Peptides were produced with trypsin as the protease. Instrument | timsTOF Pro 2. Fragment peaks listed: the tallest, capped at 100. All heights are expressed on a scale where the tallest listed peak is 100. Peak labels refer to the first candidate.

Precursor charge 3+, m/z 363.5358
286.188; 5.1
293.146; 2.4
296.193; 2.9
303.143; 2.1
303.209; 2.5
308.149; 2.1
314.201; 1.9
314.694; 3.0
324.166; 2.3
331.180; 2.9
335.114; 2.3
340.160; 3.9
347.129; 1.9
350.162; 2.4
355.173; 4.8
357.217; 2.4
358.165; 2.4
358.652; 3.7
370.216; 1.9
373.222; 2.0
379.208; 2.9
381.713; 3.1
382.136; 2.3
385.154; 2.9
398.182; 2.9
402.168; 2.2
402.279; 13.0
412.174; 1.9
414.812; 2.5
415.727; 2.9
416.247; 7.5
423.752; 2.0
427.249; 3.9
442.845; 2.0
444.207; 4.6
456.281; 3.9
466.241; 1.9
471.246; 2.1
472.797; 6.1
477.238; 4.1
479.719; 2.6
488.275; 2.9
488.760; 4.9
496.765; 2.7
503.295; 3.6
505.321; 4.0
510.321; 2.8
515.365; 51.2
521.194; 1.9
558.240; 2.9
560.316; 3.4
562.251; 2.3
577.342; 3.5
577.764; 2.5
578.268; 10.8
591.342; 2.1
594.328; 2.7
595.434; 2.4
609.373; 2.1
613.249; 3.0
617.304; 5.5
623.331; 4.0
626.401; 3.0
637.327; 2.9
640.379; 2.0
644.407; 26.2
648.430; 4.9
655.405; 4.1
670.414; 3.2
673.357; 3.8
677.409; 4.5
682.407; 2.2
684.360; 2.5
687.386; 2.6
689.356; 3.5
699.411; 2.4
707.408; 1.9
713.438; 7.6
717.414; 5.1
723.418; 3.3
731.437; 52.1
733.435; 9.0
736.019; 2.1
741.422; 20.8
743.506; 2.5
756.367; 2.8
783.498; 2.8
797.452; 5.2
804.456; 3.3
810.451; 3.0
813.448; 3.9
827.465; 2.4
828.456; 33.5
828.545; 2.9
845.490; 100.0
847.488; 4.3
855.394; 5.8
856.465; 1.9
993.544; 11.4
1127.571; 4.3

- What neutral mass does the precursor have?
  That works out to 1087.586 Da: (m/z − 1.00728) × 3.

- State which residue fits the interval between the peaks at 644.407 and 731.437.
  Observed 87.030, residue mass 87.032, matched to serine (S).

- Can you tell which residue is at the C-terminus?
  Arginine [R].

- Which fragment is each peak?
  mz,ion
286.188,y2-NH3+
303.209,y2+
340.160,b4-H2O+
357.217,y6-H2O++
358.165,b4+
402.279,y3+
444.207,int(NSEL)
515.365,y4+
626.401,y5-H2O+
644.407,y5+
713.438,y6-H2O+
731.437,y6+
827.465,y7-H2O+
828.456,y7-NH3+
845.490,y7+

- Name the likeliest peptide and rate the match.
  SGVNSELVKR (99%)

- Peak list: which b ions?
  b4.

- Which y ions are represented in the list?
  y2, y3, y4, y5, y6 and y7.